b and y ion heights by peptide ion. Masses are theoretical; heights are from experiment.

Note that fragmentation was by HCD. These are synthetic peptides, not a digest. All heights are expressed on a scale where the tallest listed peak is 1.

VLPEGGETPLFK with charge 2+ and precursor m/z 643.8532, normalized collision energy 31
147.113,0.04[y1] 213.160,0.06[b2] 294.181,0.05[y2] 504.318,0.08[y4] 537.777,1.00[y10++] 594.319,0.03[y11++]
605.366,0.03[y5] 791.430,0.02[y7] 848.451,0.24[y8] 977.494,0.11[y9] 1074.547,0.14[y10]

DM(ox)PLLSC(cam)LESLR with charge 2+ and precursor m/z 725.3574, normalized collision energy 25
175.119,0.02[y1] 263.070,0.32[b2] 360.122,0.03[b3] 375.235,0.04[y3] 473.206,0.18[b4] 504.278,0.03[y4]
586.291,0.09[b5] 594.326,1.00[y10++] 617.362,0.03[y5] 667.844,0.02[y11++] 673.323,0.02[b6] 777.392,0.08[y6]
864.424,0.41[y7] 977.508,0.28[y8] 1090.593,0.04[y9] 1187.645,0.49[y10]

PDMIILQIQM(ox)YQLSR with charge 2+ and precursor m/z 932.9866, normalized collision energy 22
175.119,0.18[y1] 213.087,0.06[b2] 262.151,0.42[y2] 344.127,0.30[b3] 375.235,0.37[y3] 457.212,0.66[b4]
503.294,0.22[y4] 570.296,0.83[b5] 648.342,0.02[y10++] 666.357,0.32[y5] 683.380,0.69[b6] 704.884,0.02[y11++]
761.427,0.02[y12++] 811.438,0.59[b7] 813.392,0.30[y6] 826.947,0.07[y13++] 941.451,1.00[y7] 1052.581,0.17[b9]
1054.535,0.61[y8] 1182.594,0.76[y9] 1199.616,0.16[b10] 1295.678,0.70[y10] 1362.680,0.10[b11] 1408.762,0.32[y11]
1490.738,0.12[b12] 1521.846,0.04[y12] 1603.822,0.09[b13] 1690.854,0.02[b14]